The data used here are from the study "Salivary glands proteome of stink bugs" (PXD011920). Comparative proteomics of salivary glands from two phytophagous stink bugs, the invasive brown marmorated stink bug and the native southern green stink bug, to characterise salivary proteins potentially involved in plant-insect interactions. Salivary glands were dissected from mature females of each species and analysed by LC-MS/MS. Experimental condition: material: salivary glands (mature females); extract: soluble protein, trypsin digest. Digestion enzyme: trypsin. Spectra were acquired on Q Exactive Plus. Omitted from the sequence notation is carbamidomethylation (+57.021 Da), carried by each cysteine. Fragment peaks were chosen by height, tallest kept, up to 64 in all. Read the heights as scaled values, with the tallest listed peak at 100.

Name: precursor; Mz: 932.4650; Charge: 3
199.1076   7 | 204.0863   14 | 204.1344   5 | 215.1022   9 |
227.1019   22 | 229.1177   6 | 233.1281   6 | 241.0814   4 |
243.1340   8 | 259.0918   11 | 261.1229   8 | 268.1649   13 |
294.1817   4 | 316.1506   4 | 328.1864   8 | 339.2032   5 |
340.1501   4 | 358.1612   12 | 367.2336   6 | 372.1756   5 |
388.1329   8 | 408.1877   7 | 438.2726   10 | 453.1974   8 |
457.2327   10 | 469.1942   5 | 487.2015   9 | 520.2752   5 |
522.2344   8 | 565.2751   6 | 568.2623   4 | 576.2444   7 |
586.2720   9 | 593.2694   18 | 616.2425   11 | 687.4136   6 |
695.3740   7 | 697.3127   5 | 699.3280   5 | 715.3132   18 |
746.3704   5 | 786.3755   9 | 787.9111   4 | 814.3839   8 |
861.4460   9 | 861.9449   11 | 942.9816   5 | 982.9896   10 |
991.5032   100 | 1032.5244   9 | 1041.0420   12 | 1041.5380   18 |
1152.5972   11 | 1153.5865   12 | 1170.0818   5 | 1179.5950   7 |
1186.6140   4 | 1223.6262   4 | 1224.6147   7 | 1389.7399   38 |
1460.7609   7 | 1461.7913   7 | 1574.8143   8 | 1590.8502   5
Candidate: VDLEEEVPYFNAPIFTEDKNQIGK
Match confidence: secure, 99%
Molecular formula: C127H191N29O42
Monoisotopic mass: 2794.3701 Da
Precursor error: +1.1 ppm
Matched intensity: 68%
Bonds covered: 15 of 23
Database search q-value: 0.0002
Observed mass: 2794.373 Da
Interpreted peaks:
199.1076   7 ? | 204.0863   14 ? | 204.1344   5 y(2) | 215.1022   9 b(2) |
227.1019   22 ? | 229.1177   6 internal DL | 233.1281   6 internal PY-CO | 241.0814   4 internal EE-H2O |
243.1340   8 internal LE | 259.0918   11 internal EE | 261.1229   8 internal PY | 268.1649   13 ? |
294.1817   4 ? | 316.1506   4 ? | 328.1864   8 b(3) | 339.2032   5 ? |
340.1501   4 internal DLE-H2O | 358.1612   12 internal DLE | 367.2336   6 ? | 372.1756   5 internal LEE |
388.1329   8 internal EEE | 408.1877   7 ? | 438.2726   10 ? | 453.1974   8 ? |
457.2327   10 b(4) | 469.1942   5 ? | 487.2015   9 internal DLEE | 520.2752   5 ? |
522.2344   8 internal PYFN | 565.2751   6 ? | 568.2623   4 b(5)-H2O | 576.2444   7 ? |
586.2720   9 b(5) | 593.2694   18 internal PYFNA | 616.2425   11 ? | 687.4136   6 y(6) |
695.3740   7 y(12)++ | 697.3127   5 ? | 699.3280   5 ? | 715.3132   18 b(6) |
746.3704   5 ? | 786.3755   9 ? | 787.9111   4 y(14)++ | 814.3839   8 b(7) |
861.4460   9 y(15)++ | 861.9449   11 y(15)++ 13C | 942.9816   5 y(16)++ | 982.9896   10 y(17)-NH3++ |
991.5032   100 y(17)++ | 1032.5244   9 y(9) | 1041.0420   12 y(18)++ | 1041.5380   18 y(18)++ 13C |
1152.5972   11 ? | 1153.5865   12 ? | 1170.0818   5 y(20)++ | 1179.5950   7 y(10) |
1186.6140   4 ? | 1223.6262   4 ? | 1224.6147   7 ? | 1389.7399   38 y(12) |
1460.7609   7 y(13) | 1461.7913   7 ? | 1574.8143   8 y(14) | 1590.8502   5 ?